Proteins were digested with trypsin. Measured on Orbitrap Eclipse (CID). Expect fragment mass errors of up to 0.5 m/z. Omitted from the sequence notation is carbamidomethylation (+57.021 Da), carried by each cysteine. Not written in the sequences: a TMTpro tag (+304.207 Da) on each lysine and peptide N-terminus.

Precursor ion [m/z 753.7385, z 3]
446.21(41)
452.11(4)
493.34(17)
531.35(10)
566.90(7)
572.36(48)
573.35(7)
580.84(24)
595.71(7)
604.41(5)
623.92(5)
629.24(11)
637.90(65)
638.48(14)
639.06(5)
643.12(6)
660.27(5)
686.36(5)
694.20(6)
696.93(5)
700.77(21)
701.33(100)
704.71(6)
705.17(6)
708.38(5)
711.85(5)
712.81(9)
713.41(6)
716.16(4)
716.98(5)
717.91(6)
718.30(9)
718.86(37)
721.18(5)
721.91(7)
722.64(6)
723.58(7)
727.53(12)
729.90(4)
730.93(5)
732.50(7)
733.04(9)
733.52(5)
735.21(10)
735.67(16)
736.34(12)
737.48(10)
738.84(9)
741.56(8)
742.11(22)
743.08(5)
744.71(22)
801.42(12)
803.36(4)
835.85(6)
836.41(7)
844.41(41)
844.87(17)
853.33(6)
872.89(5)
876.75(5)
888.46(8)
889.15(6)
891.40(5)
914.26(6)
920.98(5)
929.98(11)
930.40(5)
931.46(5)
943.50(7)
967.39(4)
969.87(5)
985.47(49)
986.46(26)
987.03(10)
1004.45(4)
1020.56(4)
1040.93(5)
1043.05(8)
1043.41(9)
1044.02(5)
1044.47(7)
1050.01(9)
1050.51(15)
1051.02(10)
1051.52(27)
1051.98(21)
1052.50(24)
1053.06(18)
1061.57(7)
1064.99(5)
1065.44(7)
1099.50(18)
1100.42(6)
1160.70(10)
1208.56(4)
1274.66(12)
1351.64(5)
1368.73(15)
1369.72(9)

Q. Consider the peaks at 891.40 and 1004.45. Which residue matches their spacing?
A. Delta = 113.05; match: leucine or isoleucine (L/I) (residue mass 113.08).

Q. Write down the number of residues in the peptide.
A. Number of residues: 18.

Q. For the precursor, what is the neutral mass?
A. 2258.194 Da, which is the difference m/z − 1.00728 multiplied by 3.

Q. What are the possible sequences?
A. IRDSDLGVNPSNDGNIIR
Confidence: 99%
Alternative assignments: -

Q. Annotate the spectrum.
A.
572.36 y5
801.42 y7
888.46 y8
985.47 y9
493.34 y9^2
1099.50 y10
1368.73 y13
891.40 b5
446.21 b5^2
1004.45 b6
1061.57 b7
531.35 b7^2
1160.70 b8
580.84 b8^2
1274.66 b9
637.90 b9^2
686.36 b10^2
729.90 b11^2
844.41 b13^2
872.89 b14^2
929.98 b15^2
1043.05 b17^2
573.35 y5+i
1100.42 y10+i
1369.72 y13+i

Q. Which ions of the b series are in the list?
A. b5, b6, b7, b8, b9, b10, b11, b13, b14, b15 and b17.

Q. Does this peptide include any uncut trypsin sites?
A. Total missed: 1 (after R2).

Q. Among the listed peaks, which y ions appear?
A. y5, y7, y8, y9, y10 and y13.